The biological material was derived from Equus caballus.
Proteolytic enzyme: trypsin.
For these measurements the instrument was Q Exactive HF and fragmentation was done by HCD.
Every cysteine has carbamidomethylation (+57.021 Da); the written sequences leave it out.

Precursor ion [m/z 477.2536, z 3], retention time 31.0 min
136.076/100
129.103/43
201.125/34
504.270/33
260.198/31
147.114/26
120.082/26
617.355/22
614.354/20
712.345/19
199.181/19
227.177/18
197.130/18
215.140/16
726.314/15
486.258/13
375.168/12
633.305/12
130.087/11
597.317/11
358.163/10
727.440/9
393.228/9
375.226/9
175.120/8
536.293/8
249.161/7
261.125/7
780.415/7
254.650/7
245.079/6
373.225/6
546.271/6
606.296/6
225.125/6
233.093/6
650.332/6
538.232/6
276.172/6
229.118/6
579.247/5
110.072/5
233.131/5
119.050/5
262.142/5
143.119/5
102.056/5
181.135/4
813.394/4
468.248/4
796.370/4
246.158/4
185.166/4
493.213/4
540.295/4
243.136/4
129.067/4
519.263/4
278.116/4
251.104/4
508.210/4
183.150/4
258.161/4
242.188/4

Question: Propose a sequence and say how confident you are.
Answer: KFPYNYIEDLK (99%)

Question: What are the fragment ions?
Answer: imm(E) at 102.056, imm(F) at 120.082, y1-H2O at 129.103, y1-NH3 at 130.087, imm(Y) at 136.076, y1 at 147.114, int(DL-CO) at 201.125, int(IE-CO) at 215.140, int(IE-H2O) at 225.125, int(DL) at 229.118, int(PY-CO) at 233.131, y2-H2O at 242.188, int(IE) at 243.136, int(ED) at 245.079, b2-H2O at 258.161, y2 at 260.198, int(PY) at 261.125, b2 at 276.172, int(YN) at 278.116, int(IED) at 358.163, b3 at 373.225, int(PYN) at 375.168, y3 at 375.226, y4-H2O at 486.258, y4 at 504.270, b4-NH3 at 519.263, b4 at 536.293, int(PYNY) at 538.232, y5 at 617.355, b5-NH3 at 633.305, b5 at 650.332, y6 at 780.415, b6-NH3 at 796.370, b6 at 813.394